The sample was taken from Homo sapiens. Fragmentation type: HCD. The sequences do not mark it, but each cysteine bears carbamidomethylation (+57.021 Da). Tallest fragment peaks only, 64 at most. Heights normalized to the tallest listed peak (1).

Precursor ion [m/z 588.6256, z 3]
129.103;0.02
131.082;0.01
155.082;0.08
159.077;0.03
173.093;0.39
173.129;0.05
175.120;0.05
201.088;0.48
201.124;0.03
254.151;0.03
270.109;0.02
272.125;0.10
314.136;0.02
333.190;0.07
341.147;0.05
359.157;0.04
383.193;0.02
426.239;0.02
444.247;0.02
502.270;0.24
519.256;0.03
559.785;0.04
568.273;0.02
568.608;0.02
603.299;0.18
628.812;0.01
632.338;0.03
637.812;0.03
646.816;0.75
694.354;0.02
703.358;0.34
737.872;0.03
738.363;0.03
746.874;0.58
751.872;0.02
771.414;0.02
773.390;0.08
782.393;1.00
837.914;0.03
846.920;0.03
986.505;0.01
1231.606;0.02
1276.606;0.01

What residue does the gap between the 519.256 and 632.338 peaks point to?
That is a gap of 113.082, so it matches leucine or isoleucine (L/I) (residue mass 113.084).

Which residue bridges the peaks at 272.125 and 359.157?
Peak-to-peak difference 87.032; matches serine (S), residue mass 87.032.

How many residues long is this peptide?
It has 17 residues.

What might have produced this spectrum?
AEASLSSDSQRLGEGTR
P(correct): 99%

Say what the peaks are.
175.12 (y1), 333.19 (y3), 519.26 (y5), 632.34 (y6), 502.27 (y9^2), 559.79 (y10^2), 603.30 (y11^2), 646.82 (y12^2), 703.36 (y13^2), 746.87 (y14^2), 782.39 (y15^2), 846.92 (y16^2), 201.09 (b2), 272.13 (b3), 359.16 (b4), 771.41 (y7-NH3), 986.51 (y9-NH3), 637.81 (y12-H2O^2), 694.35 (y13-H2O^2), 737.87 (y14-H2O^2), 738.36 (y14-NH3^2), 773.39 (y15-H2O^2), 837.91 (y16-H2O^2), 341.15 (b4-H2O), 173.09 (a2), 131.08 (internal AS-CO), 159.08 (internal AS), 173.13 (internal SL-CO), 201.12 (internal SL)

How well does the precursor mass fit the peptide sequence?
By calculation the m/z is 588.6221, which means an error of +5.9 ppm.

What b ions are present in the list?
b2, b3 and b4.

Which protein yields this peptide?
RUN domain-containing protein 3A (RUNDC3A, Q59EK9), residues 375 to 391.